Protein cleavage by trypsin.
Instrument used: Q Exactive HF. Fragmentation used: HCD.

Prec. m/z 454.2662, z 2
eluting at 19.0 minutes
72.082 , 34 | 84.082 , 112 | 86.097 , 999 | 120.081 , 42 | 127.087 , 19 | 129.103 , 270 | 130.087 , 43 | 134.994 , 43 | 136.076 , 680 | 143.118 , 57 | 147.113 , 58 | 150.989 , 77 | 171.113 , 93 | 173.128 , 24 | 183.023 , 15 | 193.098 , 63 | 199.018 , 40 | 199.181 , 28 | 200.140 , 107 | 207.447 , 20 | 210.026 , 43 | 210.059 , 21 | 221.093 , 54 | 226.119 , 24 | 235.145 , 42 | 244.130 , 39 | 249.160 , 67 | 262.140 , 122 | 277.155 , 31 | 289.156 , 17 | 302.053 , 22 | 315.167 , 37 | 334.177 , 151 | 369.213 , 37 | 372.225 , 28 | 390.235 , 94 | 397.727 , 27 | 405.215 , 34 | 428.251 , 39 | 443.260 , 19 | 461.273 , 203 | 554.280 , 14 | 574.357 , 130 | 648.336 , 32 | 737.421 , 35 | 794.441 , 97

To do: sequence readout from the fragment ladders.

The precursor sits at m/z 454.2662 with charge 2+, so the neutral mass is 906.518 Da.

y ladder, starting at 19.018 for water plus a proton, read from the C-terminus:
y1 147.113: +128.095 = K
y2 262.140: +115.027 = D
y3 390.235: +128.095 = K
y4 461.273: +71.038 = A
y5 574.357: +113.084 = L/I
y6 737.421: +163.064 = Y
y7 794.441: +57.020 = G
From the final y ion to the whole peptide (MH+): 113.08 = L/I

Here is the b series, read from the N-terminus and starting from a proton (1.007):
b2 171.113: +170.106 = a mass that would fit A + V, or G + L/I
b3 334.177: +163.064 = Y

The peptide matched here is LGYLAKDK; its mass is calculated as 906.517 Da. The mass differences alone cannot distinguish L from I.

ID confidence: 99%
Fragment annotation: 86.097 [L/I immonium], 136.076 [Y immonium], 129.103 [y1-H2O], 461.273 [y4], 334.177 [b3], 574.357 [y5], 262.140 [y2], 84.082 [K-NH3 immonium], 200.140 [AK internal], 794.441 [y7], 390.235 [y3], 171.113 [b2], 249.160 [YL-CO internal], 193.098 [GY-CO internal], 147.113 [y1], 143.118 [a2], 221.093 [GY internal], 130.087 [y1-NH3], 244.130 [y2-H2O], 428.251 [LAKD internal], 369.213 [y6(2+)], 315.167 [AKD internal], 737.421 [y6], 405.215 [GYLA internal], 277.155 [YL internal], 372.225 [y3-H2O], 397.727 [y7(2+)], 443.260 [y4-H2O]